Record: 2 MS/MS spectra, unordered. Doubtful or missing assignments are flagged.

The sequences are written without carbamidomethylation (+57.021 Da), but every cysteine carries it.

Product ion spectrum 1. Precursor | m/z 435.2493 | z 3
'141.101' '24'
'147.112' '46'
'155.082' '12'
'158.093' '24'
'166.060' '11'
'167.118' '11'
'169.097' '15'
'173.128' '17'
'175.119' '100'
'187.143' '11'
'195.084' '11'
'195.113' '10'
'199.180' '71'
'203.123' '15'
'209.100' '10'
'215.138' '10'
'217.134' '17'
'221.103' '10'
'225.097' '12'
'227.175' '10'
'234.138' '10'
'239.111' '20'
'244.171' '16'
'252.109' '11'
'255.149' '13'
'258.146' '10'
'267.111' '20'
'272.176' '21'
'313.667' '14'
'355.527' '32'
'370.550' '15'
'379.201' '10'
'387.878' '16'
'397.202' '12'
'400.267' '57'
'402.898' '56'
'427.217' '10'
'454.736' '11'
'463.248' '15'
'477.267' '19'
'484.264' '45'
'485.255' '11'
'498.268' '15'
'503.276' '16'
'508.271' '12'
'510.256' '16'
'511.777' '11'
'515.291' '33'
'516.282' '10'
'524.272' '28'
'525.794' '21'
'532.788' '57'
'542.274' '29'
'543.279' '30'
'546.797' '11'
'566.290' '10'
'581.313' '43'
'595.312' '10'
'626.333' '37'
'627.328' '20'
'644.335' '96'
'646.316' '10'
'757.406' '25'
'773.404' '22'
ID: no reliable match

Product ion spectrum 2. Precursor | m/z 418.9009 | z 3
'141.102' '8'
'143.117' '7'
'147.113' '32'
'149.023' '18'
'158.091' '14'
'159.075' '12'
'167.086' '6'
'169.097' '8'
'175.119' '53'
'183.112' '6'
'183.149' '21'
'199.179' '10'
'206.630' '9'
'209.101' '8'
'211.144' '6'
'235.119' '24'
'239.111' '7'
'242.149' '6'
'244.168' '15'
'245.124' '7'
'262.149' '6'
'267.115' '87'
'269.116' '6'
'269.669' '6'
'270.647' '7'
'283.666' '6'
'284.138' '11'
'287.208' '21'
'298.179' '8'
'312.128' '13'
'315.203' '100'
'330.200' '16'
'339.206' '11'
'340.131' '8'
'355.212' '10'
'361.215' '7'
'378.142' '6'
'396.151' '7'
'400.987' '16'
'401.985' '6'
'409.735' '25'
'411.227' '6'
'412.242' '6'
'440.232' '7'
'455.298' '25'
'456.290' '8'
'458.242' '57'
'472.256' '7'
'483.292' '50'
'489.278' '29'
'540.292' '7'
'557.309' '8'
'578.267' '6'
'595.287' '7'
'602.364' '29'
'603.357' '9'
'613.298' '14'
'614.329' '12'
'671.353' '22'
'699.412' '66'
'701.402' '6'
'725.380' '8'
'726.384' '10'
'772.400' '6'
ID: EPVTQPLGGSIR selected as M+1 (confidence 0.80)
Fragment matches: y1 at 175.119 | y5 at 489.278 | y6 at 602.364 | y7 at 699.412 | y1-NH3 at 158.091 | y5-NH3 at 472.256 | a3 at 298.179

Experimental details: Species in the dataset: Mus musculus and Tick-borne encephalitis virus. Label-free shotgun proteomics of the mouse macrophage cell line PMJ2R infected with tick-borne encephalitis virus strain Hypr, compared with uninfected control cells. Cells were harvested at 2 and 6 days post infection to compare early and late stages of infection with their time-matched controls. SDS lysis, methanol-chloroform precipitation, TCEP/IAA reduction-alkylation, overnight trypsin digestion, C18 StageTip cleanup; nano-LC on Acclaim PepMap C18, 80 min gradient, Q Exactive data-dependent MS/MS (HCD), label-free quantification. Recorded for this sample: strain: PMJ2R macrophage cell line; material: cells; treatment: uninfected control; time: 2 days post infection; medium: RPMI 1640 with 10% fetal bovine serum. The protein sample was treated with trypsin for digestion. Instrument of acquisition: Q Exactive.